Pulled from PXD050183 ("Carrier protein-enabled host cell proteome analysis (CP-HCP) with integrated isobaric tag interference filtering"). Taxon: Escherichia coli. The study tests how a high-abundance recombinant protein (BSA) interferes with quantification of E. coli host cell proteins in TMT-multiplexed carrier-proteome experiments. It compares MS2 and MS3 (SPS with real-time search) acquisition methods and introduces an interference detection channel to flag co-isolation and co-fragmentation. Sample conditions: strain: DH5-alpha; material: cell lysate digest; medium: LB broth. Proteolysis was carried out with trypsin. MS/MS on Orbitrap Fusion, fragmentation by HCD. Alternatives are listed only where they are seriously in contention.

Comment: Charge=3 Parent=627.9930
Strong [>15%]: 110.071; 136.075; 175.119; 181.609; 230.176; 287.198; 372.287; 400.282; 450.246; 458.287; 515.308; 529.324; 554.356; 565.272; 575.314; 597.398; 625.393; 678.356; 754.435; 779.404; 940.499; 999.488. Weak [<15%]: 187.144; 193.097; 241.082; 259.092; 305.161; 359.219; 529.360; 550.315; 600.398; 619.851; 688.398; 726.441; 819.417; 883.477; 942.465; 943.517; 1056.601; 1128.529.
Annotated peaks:
- 554.356: b4+
- 625.393: b5+
- 136.075: immonium Y
- 779.404: y6+
- 754.435: b6+
- 450.246: y3+
- 565.272: y4+
- 678.356: y5+
- 175.119: y1+
- 940.499: b8+
- 999.488: y8+
- 241.082: EE-H2O internal
- 883.477: b7+
- 942.465: y7+
- 1128.529: y9+
- 305.161: y2-NH3+
- 259.092: EE internal
Assignment: (+229.16)-GLPGAEEGYTLDQFR, probability 99%
Mods: a TMT 6/10/11-plex tag on the N-terminus
Elemental formula: C81[13C]4H129N20[15N]O27
Calculated monoisotopic mass: 1880.9471 Da
Matched intensity: 51%
Bonds covered: 10 of 14
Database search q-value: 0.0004
Species: Escherichia coli
Neutral mass: 1880.957 Da
Termini: one end was not made by the enzyme